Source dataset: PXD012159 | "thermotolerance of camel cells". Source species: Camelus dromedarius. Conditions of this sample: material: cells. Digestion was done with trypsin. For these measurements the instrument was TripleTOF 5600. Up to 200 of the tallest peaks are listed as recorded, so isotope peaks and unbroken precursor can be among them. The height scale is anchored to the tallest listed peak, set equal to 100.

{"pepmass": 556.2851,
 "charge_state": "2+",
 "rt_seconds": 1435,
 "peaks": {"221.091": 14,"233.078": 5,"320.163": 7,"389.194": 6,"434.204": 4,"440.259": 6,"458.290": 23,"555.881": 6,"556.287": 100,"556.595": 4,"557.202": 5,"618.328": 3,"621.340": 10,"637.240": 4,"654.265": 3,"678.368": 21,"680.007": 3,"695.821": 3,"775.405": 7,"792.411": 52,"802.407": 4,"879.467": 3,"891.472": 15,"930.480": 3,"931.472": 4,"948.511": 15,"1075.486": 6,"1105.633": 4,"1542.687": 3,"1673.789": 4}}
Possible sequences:
1. YGVNGYPTLK (0.99)
Modifications: none | Chemical formula: C52H78N12O15 | Theoretical neutral mass: 1110.5710 Da | Cleavages seen: 6 of 9 | Protein: Protein disulfide-isomerase (Cadr_000005435, A0A5N4E2F0) | Protein positions: 95-104 | Protein's organism: Camelus dromedarius | Precursor neutral mass: 1110.556 Da | Order taken from the database: P7-K10
Assigned peaks: b(2) at 221.091, b(3) at 320.163, b(4) at 434.204, y(4) at 458.290, prec^2 at 556.287, y(5) at 621.340, b(6)-NH3 at 637.240, b(6) at 654.265, y(6) at 678.368, y(7)-NH3 at 775.405, y(7) at 792.411, y(8) at 891.472, y(9)-H2O at 930.480, y(9)-NH3 at 931.472, y(9) at 948.511